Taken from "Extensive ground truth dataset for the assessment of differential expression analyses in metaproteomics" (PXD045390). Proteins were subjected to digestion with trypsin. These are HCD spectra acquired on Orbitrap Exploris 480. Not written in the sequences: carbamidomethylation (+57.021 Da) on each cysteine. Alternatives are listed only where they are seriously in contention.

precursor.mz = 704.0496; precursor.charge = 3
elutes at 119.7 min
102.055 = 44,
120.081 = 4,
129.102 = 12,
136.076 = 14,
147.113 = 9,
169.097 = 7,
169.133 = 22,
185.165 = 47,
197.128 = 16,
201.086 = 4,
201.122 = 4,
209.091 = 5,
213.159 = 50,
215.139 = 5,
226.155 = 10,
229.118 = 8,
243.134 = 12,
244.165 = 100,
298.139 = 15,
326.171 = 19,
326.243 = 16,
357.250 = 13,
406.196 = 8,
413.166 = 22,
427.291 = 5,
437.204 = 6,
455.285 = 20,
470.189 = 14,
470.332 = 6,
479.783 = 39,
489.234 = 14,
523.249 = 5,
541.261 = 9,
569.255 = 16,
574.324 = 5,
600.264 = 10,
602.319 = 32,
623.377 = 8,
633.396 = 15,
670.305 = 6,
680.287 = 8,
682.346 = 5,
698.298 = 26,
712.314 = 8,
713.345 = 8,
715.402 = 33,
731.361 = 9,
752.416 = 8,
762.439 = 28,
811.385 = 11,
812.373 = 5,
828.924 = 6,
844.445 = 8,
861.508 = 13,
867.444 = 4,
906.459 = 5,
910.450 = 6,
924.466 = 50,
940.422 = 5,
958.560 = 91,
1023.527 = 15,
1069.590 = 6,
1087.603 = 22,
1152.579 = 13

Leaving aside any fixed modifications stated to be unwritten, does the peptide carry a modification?
No.

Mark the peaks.
147.113 -> y1 +K, 244.165 -> y2 +P, 357.250 -> y3 +I, 470.332 -> y4 +L, 633.396 -> y5 +Y, 762.439 -> y6 +E, 861.508 -> y7 +V, 958.560 -> y8 +P, 479.783 -> y8^2, 1087.603 -> y9 +E, 213.159 -> b2 +VI, 326.243 -> b3 +I, 455.285 -> b4 +E, 623.377 -> b6 +PA, 752.416 -> b7 +E, 867.444 -> b8 +D, 924.466 -> b9 +G, 1023.527 -> b10 +V, 1152.579 -> b11 +E, 129.102 -> y1-H2O, 226.155 -> y2-H2O, 1069.590 -> y9-H2O, 906.459 -> b9-H2O, 185.165 -> a2, 427.291 -> a4, 169.097 -> int PA, 169.133 -> int PV-CO, 197.128 -> int PV, 201.086 -> int AE, 201.122 -> int VE-CO, 215.139 -> int IE-CO, 229.118 -> int VE, 243.134 -> int IE, 298.139 -> int EPA, 326.171 -> int VEP, 406.196 -> int EYL, 413.166 -> int PAED, 470.189 -> int PAEDG, 489.234 -> int PVEY, 569.255 -> int PAEDGV, 602.319 -> int PVEYL, 715.402 -> int PVEYLI, 102.055 -> imm. E, 136.076 -> imm. Y

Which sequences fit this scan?
VIIEPAEDGVEPVEYLIPK (99%)

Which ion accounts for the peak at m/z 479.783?
m/z 479.783 is due to y8^2, that is, the last 8 residues (PVEYLIPK), charge 2+.

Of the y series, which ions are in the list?
y1, y2, y3, y4, y5, y6, y7, y8 and y9.

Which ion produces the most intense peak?
That peak, m/z 244.165, is y2: the last 2 residues (PK), charge 1+.

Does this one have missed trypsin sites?
The peptide contains none.